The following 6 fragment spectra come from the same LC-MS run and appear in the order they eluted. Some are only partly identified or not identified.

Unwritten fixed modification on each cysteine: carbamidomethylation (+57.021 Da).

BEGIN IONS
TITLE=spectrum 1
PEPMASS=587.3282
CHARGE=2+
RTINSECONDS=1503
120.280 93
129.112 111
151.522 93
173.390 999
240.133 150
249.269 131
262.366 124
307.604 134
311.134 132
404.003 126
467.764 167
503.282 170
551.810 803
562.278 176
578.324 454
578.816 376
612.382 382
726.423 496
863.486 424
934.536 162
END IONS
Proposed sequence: APAAHNPLLNR (0.99)
Labelled peaks:
612.382: y5+
726.423: y6+
863.486: y7+
934.536: y8+
467.764: y8++
503.282: y9++
551.810: y10++
240.133: b3+
562.278: b6+
578.324: prec-H2O++
578.816: prec-NH3++
129.112: R immonium

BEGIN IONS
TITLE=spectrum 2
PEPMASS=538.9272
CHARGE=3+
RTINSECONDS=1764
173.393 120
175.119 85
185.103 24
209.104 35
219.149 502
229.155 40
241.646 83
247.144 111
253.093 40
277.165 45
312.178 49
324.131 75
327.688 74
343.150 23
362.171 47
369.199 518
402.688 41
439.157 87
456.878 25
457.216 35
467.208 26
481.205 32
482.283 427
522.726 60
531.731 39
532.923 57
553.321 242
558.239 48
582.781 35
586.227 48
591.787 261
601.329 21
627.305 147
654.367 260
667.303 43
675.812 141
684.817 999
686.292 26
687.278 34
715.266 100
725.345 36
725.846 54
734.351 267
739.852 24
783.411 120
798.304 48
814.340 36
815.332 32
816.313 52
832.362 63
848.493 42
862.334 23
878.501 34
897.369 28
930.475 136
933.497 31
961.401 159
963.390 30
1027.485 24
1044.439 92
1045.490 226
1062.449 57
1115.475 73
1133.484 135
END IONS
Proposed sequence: FVDAHDFETALGHR (0.99)
Labelled peaks:
175.119: y1+
312.178: y2+
369.199: y3+
185.103: y3++
482.283: y4+
241.646: y4++
553.321: y5+
277.165: y5++
654.367: y6+
327.688: y6++
783.411: y7+
930.475: y8+
591.787: y10++
627.305: y11++
684.817: y12++
456.878: y12+++
734.351: y13++
247.144: b2+
362.171: b3+
343.150: b6++
832.362: b7+
961.401: b8+
481.205: b8++
1062.449: b9+
531.731: b9++
1133.484: b10+
582.781: y10-H2O++
675.812: y12-H2O++
725.345: y13-H2O++
1044.439: b9-H2O+
522.726: b9-H2O++
1115.475: b10-H2O+
558.239: b10-H2O++
219.149: a2+
532.923: prec-H2O+++
209.104: AH internal
253.093: HD internal
324.131: DAH internal
439.157: DAHD internal
457.216: y12+++ isotope
725.846: y13-H2O++ isotope

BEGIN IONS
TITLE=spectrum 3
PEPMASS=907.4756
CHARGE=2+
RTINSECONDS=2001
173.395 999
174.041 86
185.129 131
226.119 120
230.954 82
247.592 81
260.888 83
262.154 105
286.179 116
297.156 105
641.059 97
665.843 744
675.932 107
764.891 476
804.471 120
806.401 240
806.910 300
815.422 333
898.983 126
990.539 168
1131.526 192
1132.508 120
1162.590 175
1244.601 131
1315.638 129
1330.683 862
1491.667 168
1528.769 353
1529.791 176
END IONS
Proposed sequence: IATPTPAGDWTSVGVVSR (0.90)
Labelled peaks:
262.154: y2+
804.471: y8+
990.539: y9+
1162.590: y11+
1330.683: y13+
665.843: y13++
1528.769: y15+
764.891: y15++
815.422: y16++
185.129: b2+
286.179: b3+
806.910: y16-NH3++
806.401: b9-H2O+
226.119: PAG internal

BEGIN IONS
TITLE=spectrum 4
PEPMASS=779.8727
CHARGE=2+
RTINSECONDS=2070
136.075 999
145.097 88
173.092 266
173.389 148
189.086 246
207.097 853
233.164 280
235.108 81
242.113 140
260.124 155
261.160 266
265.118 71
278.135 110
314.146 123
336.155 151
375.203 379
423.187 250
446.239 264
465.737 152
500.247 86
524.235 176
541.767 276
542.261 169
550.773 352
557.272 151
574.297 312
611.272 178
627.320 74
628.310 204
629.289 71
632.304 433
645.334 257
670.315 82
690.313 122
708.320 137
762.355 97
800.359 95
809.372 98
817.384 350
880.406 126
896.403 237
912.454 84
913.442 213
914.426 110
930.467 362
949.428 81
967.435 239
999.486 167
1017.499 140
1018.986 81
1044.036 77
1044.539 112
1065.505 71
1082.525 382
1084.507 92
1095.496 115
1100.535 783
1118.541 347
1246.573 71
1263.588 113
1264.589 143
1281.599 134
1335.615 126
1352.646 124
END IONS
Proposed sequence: FLNAQAGDLSTYATS (0.99)
Labelled peaks:
207.097: y2+
278.135: y3+
261.160: b2+
375.203: b3+
446.239: b4+
574.297: b5+
645.334: b6+
817.384: b8+
930.467: b9+
1017.499: b10+
1118.541: b11+
1281.599: b12+
1352.646: b13+
189.086: y2-H2O+
260.124: y3-H2O+
423.187: y4-H2O+
524.235: y5-H2O+
611.272: y6-H2O+
896.403: y9-H2O+
967.435: y10-H2O+
1095.496: y11-H2O+
557.272: b5-NH3+
627.320: b6-H2O+
628.310: b6-NH3+
800.359: b8-NH3+
912.454: b9-H2O+
913.442: b9-NH3+
999.486: b10-H2O+
1100.535: b11-H2O+
1263.588: b12-H2O+
1264.589: b12-NH3+
1335.615: b13-NH3+
233.164: a2+
145.097: AT-CO internal
173.092: AT internal
235.108: YA internal
265.118: TY internal
314.146: NAQ internal
336.155: TYA internal
136.075: Y immonium

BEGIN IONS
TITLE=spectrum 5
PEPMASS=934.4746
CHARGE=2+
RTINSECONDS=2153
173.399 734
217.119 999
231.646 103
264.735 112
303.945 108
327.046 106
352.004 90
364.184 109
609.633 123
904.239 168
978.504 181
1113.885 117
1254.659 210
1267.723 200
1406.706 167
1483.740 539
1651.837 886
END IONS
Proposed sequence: LLEQ[Deamidated]LTIAHYANDPAPT (0.40); alternatively LLEQLTIAHYAN[Deamidated]DPAPT (0.10)
The peaks do not settle the modification site.
Labelled peaks for the first candidate:
217.119: y2+
1254.659: b11+
1483.740: b13+
1651.837: b15+

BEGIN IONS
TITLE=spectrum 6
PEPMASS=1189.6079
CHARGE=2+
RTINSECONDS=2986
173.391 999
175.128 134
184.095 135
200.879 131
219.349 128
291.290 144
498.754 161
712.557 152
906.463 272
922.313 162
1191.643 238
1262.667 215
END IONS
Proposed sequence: VSSLASDDLDLAATLAQEVNAFK (0.60)
Labelled peaks:
906.463: y8+
1191.643: y11+
1262.667: y12+

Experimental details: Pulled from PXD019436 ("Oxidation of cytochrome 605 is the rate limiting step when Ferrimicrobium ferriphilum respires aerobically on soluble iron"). The sample comes from Ferrimicrobium acidiphilum DSM 19497. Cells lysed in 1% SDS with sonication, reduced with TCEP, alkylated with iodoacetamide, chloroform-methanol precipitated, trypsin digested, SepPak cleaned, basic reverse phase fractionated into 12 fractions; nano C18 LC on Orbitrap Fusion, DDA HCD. Sample details: run type: fraction series; strain: DSM 19497; material: cells; fraction: basic reverse phase fraction 11. Cleavage enzyme: trypsin. Mass spectrometer: Orbitrap Fusion. Fragmentation method: HCD.